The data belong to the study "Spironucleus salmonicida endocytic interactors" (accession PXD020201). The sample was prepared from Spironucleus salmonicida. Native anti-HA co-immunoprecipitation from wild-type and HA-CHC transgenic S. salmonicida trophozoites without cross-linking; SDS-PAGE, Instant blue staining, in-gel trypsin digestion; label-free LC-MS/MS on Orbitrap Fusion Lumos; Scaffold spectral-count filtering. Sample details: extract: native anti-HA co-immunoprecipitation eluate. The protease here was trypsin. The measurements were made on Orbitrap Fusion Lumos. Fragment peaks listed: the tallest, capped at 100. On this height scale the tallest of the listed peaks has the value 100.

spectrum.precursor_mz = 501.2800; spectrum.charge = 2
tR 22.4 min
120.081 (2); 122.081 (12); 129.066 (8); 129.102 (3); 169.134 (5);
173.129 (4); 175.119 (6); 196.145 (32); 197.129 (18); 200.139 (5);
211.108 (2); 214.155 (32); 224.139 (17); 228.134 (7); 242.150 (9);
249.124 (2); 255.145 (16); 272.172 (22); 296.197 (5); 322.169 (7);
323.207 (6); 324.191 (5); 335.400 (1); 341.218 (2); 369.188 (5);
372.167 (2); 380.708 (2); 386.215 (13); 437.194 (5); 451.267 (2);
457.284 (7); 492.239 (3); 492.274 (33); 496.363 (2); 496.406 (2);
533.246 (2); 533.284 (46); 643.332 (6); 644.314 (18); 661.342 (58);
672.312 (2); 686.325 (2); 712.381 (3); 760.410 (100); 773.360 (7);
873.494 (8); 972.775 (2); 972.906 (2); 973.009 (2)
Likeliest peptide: QIVQFNPR 99%
Elemental formula: C45H72N14O12 | Calculated mass: 1000.5454 Da | Precursor error: +0.0 ppm | Share of listed intensity explained: 74% | Neutral mass: 1000.545 Da | Residues the ladder does not order: none
Fragment matches: 120.081 (imm(F)); 175.119 (y1+); 200.139 (VQ-CO internal); 214.155 (a2+); 224.139 (b2-H2O+); 228.134 (VQ internal); 242.150 (b2+); 255.145 (y2-NH3+); 272.172 (y2+); 323.207 (b3-H2O+); 324.191 (b3-NH3+); 341.218 (b3+); 369.188 (y3-NH3+); 380.708 (y6++); 386.215 (y3+); 451.267 (b4-H2O+); 492.274 (parent-H2O++); 533.284 (y4+); 644.314 (y5-NH3+); 661.342 (y5+); 712.381 (b6-H2O+); 760.410 (y6+); 873.494 (y7+)